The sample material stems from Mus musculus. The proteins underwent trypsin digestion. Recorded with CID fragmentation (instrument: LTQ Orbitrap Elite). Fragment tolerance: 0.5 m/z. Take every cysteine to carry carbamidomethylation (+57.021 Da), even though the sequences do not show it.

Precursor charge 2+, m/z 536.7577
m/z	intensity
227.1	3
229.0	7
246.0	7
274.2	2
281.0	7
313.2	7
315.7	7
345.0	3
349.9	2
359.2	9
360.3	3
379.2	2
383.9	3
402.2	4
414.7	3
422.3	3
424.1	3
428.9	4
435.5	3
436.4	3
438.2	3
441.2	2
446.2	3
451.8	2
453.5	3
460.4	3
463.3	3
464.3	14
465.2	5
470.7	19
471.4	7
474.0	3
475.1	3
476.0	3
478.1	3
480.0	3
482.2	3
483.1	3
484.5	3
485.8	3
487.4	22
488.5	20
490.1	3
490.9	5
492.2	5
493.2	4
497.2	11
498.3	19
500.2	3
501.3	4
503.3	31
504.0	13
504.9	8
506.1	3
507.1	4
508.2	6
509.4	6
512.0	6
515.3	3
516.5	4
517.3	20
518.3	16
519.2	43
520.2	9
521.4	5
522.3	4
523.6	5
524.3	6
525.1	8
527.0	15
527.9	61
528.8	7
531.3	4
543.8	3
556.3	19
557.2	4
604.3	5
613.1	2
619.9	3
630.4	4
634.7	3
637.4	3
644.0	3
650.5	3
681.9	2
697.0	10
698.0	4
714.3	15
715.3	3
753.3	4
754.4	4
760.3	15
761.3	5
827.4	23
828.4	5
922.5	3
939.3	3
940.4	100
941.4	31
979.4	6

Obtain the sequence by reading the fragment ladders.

In neutral form, the 2+ precursor at m/z 536.7577 has a mass of 1071.501 Da.

Series: y; read from: C-terminus; start: water plus a proton (19.018):
y ion 359.2: +340.2 = a gap that this step does not resolve
y ion 460.4: +101.2 = T
y ion 517.3: +56.9 = G
y ion 760.3: +243.0 = a gap (could be D + K/Q, or E + N, or G + W, or R + S, in either order)
Last y -> MH+ (whole peptide): 312.2 = maybe R + R

The b ions, taken from the N-terminus, build up from a proton (1.007):
b ion 313.2: +312.2 = maybe R + R
b ion 556.3: +243.1 = a gap (could be D + K/Q, or E + N, or G + W, or R + S, in either order)
b ion 714.3: +158.0 = a gap (could be A + S, or G + T, in either order)
b ion 827.4: +113.1 = L/I
b ion 940.4: +113.0 = L/I
Taking water and the last b ion from MH+ leaves 114.1 = N

These steps get as far as [312.2][243.1]GTLLN, leaving the gaps open. L = Leu or Ile.

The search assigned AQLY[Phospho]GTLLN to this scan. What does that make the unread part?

312.2 = AQL (calculated 312.180)
243.1 = Y[Phospho] (calculated 243.030)
Whole peptide: calculated 1071.500 Da, measured 1071.501.

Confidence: very high
Ions assigned: y3 (359.2); y4 (460.4); y5 (517.3); y6 (760.3); b3 (313.2); b4 (556.3); b6 (714.3); b7 (827.4); b8 (940.4); y5-NH3 (500.2); b8-H2O (922.5); prec-H2O^2+ (527.9); y3 isotope (360.3); b4 isotope (557.2); b6 isotope (715.3); y6 isotope (761.3); b7 isotope (828.4); b8 isotope (941.4)